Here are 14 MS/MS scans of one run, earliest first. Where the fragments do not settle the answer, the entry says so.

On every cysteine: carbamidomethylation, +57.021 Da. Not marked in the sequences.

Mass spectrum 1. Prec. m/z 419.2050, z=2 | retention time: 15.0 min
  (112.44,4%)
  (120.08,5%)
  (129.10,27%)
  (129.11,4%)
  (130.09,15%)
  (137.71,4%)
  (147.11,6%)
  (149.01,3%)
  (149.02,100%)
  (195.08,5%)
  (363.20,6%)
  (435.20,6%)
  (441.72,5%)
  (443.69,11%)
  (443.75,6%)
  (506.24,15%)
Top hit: not identified

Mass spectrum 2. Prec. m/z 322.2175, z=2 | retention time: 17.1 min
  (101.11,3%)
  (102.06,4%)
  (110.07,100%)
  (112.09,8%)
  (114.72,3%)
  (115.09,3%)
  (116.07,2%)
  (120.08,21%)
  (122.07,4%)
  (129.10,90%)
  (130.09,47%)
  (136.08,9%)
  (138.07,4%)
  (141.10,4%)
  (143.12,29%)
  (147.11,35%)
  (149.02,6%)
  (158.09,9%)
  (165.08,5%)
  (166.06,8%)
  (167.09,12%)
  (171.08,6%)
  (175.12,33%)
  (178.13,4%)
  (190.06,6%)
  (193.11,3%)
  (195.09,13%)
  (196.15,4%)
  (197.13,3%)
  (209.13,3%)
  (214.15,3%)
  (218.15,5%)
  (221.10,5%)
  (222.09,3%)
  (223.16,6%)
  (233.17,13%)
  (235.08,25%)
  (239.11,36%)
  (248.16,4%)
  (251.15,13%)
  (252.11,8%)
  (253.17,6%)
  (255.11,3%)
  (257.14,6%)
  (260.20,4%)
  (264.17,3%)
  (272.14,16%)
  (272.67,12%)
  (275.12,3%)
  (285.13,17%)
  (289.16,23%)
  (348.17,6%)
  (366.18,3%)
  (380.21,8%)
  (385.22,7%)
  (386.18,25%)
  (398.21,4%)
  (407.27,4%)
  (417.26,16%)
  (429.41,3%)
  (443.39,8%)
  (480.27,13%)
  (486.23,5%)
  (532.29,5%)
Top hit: unassigned

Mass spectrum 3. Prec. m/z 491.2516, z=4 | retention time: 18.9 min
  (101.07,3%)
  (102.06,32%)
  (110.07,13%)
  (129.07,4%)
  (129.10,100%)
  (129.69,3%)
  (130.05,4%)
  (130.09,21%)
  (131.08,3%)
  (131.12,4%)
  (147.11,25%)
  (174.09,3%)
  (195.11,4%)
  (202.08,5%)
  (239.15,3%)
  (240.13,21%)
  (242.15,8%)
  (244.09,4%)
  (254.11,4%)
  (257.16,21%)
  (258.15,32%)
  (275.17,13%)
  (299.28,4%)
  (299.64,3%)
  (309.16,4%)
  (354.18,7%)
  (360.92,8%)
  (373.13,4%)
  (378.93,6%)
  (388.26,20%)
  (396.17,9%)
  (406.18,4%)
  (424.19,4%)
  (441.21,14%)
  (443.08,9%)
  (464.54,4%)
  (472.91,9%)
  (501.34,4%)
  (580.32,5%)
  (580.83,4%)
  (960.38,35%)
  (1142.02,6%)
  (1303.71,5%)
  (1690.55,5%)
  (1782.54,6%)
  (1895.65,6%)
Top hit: EKNSENTGTKENEIIQK - probable
Intensity explained: 62%
Source protein: Tetratricopeptide repeat protein (FUT82_07230, A0A0B7GUI4)
Residues: 69-85
Fragment ions: 129.10 -> y1-H2O, 102.06 -> a1, 258.15 -> b2, 147.11 -> y1, 240.13 -> b2-H2O, 130.09 -> y1-NH3, 257.16 -> y2-H2O, 388.26 -> y3, 441.21 -> b4-H2O, 275.17 -> y2, 354.18 -> b3-H2O, 580.32 -> y10^2, 501.34 -> y4, 101.07 -> immonium Q

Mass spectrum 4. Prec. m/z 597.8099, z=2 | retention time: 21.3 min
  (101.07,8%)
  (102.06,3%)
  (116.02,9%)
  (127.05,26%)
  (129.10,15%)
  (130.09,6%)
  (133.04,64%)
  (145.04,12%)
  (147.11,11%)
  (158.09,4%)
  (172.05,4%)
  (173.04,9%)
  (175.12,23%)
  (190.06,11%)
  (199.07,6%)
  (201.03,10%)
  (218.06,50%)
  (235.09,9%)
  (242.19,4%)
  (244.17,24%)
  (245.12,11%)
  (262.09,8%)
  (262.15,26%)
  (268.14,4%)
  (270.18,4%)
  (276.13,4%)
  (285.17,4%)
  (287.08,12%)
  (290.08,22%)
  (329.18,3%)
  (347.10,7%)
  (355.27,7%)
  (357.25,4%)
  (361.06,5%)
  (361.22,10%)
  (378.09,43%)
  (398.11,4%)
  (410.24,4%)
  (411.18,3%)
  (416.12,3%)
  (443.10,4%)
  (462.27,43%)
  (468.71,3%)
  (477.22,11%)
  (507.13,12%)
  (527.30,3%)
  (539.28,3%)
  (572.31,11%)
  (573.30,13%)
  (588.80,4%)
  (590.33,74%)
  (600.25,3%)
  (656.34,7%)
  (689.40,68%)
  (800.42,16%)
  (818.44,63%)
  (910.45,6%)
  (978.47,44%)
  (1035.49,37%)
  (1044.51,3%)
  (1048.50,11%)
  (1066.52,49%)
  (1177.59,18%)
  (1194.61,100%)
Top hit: unassigned
Some peaks fit a peptide that may have been co-isolated: CGCEVQTVSR [z=2] - 175.12 -> y1, 218.06 -> b2, 262.15 -> y2, 361.22 -> y3, 378.09 -> b3, 462.27 -> y4, 507.13 -> b4, 590.33 -> y5, 689.40 -> y6, 818.44 -> y7, 978.47 -> y8, 1035.49 -> y9

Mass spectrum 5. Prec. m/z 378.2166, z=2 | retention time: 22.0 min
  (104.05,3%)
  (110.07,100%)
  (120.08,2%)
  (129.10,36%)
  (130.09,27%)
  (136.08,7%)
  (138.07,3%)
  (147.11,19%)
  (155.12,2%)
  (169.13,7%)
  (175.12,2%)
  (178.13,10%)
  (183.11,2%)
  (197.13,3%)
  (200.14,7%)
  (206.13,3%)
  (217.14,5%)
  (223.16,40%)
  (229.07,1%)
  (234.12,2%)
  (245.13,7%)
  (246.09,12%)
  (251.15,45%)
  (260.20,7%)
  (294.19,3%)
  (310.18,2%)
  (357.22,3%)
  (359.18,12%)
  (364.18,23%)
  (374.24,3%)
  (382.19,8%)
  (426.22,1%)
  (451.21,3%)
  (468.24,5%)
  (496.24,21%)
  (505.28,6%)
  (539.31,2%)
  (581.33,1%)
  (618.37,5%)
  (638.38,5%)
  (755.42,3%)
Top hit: no peptide assigned

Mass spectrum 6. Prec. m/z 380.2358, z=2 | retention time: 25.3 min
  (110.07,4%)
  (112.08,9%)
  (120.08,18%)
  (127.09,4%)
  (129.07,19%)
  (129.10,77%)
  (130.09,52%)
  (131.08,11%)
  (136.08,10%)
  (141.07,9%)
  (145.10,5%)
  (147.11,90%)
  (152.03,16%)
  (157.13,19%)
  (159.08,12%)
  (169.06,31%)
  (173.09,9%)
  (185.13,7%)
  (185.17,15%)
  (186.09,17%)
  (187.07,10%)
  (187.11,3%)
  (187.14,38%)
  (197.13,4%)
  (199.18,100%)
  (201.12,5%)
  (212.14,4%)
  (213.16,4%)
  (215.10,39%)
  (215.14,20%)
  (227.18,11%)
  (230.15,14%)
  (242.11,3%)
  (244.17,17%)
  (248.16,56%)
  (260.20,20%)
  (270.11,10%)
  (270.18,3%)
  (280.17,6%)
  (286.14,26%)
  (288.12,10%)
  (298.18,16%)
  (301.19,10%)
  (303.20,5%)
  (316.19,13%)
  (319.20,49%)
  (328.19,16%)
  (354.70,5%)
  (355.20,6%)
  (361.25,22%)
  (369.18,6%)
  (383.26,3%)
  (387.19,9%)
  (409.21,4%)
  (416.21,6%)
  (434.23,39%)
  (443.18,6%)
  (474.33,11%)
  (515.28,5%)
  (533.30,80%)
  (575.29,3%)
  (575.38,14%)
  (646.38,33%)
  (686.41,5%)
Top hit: IIVDATK - secure
Intensity explained: 66%
Source protein: 1-phosphofructokinase (fruK, A0A0B7GSE7)
Residues: 159-165
Fragment ions: 199.18 -> a2, 147.11 -> y1, 533.30 -> y5, 129.10 -> y1-H2O, 248.16 -> y2, 130.09 -> y1-NH3, 319.20 -> y3, 215.10 -> internal-VD, 434.23 -> y4, 646.38 -> y6, 286.14 -> internal-VDA, 328.19 -> internal-IVD, 185.17 -> internal-IV-CO, 230.15 -> y2-H2O, 159.08 -> internal-DA-CO, 227.18 -> b2, 270.11 -> internal-DAT-H2O, 301.19 -> y3-H2O, 187.07 -> internal-DA, 288.12 -> internal-DAT, 387.19 -> internal-VDAT, 173.09 -> internal-AT, 416.21 -> y4-H2O, 145.10 -> internal-AT-CO, 515.28 -> y5-H2O, 213.16 -> internal-IV, 187.11 -> internal-VD-CO

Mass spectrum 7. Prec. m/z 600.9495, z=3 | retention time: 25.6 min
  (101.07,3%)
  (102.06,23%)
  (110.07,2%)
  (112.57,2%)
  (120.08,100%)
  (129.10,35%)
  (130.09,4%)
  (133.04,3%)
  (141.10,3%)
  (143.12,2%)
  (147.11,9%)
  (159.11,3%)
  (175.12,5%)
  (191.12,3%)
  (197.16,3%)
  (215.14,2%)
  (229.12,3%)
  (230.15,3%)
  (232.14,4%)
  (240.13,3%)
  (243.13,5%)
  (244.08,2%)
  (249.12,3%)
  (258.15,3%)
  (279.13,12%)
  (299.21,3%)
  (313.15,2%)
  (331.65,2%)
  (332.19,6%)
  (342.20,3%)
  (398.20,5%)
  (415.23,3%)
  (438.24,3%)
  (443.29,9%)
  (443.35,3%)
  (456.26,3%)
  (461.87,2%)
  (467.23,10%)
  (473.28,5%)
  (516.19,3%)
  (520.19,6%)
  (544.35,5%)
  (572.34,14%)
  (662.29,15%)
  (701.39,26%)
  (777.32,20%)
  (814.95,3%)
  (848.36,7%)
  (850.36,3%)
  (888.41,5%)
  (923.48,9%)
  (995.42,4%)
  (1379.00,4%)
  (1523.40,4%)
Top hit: none found

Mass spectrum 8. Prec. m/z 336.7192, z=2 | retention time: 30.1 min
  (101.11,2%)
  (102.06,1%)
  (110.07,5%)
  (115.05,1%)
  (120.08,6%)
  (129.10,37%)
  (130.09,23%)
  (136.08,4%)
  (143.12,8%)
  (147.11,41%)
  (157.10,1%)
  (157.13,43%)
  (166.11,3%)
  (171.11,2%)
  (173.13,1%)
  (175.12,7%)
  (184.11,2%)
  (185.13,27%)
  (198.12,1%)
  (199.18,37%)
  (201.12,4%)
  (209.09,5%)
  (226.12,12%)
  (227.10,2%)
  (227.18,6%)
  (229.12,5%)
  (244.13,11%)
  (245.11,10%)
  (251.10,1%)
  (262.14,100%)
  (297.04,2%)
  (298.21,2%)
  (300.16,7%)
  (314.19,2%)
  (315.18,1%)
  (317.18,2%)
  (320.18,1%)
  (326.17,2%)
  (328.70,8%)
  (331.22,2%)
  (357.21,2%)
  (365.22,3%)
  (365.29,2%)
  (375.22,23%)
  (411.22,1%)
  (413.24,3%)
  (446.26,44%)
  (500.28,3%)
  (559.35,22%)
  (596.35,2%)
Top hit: unassigned

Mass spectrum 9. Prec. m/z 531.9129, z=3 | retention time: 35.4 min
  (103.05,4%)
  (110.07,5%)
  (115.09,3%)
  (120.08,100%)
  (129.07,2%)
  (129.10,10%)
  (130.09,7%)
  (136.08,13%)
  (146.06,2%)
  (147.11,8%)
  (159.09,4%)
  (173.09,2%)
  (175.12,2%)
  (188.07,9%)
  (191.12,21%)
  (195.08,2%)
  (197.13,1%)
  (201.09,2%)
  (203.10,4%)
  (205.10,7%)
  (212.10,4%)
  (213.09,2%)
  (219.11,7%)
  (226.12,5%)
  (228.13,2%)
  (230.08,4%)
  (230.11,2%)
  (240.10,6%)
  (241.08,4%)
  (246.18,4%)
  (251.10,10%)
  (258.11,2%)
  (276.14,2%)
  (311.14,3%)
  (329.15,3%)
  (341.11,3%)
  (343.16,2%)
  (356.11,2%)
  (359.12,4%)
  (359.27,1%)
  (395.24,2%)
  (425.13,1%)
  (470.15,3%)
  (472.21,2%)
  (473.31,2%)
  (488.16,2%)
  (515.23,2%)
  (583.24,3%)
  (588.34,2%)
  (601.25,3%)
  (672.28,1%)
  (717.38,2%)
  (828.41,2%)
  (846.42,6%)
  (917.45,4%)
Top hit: no confident match

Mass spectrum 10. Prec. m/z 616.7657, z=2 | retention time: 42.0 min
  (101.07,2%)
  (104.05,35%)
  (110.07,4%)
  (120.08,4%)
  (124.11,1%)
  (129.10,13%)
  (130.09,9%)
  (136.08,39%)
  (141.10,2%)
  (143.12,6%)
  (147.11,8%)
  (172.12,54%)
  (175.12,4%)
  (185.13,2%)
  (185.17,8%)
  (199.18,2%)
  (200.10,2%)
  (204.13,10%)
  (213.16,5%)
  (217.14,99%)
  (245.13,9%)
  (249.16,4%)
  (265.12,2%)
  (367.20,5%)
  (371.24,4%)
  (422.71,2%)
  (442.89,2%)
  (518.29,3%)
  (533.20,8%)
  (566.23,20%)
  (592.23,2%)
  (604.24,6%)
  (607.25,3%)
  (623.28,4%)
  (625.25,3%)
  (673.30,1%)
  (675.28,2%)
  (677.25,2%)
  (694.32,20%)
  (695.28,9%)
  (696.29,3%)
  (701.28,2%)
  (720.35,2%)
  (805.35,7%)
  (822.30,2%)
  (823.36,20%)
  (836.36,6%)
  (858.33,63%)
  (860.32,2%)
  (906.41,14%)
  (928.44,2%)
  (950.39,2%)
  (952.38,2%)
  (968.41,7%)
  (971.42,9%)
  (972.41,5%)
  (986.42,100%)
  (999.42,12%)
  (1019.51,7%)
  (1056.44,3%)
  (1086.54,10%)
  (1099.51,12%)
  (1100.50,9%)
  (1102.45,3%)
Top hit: none found

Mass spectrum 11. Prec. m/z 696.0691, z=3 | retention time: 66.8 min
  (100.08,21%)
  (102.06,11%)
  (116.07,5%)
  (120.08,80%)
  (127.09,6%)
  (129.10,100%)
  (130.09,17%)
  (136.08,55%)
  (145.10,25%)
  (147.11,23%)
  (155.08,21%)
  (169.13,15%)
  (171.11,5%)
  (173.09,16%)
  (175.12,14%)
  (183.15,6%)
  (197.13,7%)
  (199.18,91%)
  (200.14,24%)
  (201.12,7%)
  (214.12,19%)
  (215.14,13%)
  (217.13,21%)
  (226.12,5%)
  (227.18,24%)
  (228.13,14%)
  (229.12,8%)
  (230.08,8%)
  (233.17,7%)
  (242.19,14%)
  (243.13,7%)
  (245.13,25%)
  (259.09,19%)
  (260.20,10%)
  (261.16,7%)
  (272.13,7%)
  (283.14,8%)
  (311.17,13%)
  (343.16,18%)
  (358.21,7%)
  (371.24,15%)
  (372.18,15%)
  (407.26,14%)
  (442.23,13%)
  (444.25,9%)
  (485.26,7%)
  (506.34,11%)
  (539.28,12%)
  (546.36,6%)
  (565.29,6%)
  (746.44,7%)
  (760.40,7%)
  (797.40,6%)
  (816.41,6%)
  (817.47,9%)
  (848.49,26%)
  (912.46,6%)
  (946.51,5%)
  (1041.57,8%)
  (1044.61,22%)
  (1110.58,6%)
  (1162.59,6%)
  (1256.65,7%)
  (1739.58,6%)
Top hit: no confident match
Some peaks fit a peptide that may have been co-isolated: IIEELKTVDPVNVEVFLK [z=3] - 147.11 -> y1, 227.18 -> b2, 260.20 -> y2, 407.26 -> y3, 485.26 -> b4, 506.34 -> y4, 848.49 -> y7, 1044.61 -> y9

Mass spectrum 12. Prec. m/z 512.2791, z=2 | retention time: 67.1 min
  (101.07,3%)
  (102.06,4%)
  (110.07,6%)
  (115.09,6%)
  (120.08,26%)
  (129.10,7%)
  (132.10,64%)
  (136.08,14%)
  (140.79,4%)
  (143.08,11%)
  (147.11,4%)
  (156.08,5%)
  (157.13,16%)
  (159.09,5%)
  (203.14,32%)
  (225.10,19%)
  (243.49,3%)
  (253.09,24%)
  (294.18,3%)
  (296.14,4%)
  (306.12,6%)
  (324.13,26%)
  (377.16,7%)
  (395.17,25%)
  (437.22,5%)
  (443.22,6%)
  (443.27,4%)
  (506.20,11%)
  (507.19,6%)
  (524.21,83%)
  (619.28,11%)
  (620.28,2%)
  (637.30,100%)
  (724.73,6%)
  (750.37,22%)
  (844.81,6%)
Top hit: not identified

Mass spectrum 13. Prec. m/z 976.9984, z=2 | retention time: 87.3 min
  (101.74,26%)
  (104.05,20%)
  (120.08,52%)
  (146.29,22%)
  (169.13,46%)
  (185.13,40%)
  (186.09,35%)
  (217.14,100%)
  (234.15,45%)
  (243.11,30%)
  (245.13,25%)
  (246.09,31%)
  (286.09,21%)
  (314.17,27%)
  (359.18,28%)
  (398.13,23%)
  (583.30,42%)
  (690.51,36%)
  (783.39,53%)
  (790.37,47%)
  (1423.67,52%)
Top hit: IMNAGGDIADVLSIFAMSK - probable
Intensity explained: 56%
Fragment ions: 217.14 -> a2, 120.08 -> immonium F, 234.15 -> y2, 583.30 -> y5, 185.13 -> internal-IA, 186.09 -> internal-NA, 246.09 -> internal-MN, 243.11 -> internal-NAG, 359.18 -> b3, 245.13 -> b2, 104.05 -> immonium M

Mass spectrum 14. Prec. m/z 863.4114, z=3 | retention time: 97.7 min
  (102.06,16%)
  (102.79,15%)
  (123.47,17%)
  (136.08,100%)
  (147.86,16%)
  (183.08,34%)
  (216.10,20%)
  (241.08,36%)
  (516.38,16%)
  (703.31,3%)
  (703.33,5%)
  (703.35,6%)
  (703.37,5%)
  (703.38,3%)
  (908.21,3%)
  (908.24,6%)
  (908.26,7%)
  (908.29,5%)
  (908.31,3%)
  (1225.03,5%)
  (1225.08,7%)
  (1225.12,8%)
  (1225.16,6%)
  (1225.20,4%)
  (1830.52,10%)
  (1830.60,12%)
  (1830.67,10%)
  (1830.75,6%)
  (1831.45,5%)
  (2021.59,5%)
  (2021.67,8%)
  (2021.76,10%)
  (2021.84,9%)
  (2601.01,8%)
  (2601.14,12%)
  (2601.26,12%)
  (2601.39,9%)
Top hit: unidentified

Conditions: The sample: material: cell pellet. The digest was prepared with trypsin. The experiment used Q Exactive as its mass spectrometer.